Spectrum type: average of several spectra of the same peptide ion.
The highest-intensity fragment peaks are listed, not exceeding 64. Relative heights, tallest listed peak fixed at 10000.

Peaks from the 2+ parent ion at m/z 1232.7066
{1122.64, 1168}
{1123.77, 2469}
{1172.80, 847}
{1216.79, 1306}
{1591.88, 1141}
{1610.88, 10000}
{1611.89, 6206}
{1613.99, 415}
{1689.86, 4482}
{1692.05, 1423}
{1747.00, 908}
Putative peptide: (+304.21)-DLAHLPFTDYLVGPIGK(+304.21), probability 0.60
Matched peaks: 1610.88 is y12 | 1611.89 is y12 13C | 1689.86 is b12 | 1747.00 is b13

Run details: Taxonomy: Arabidopsis thaliana. Fragmentation mode: CID. Fragment tolerance: 0.5 m/z.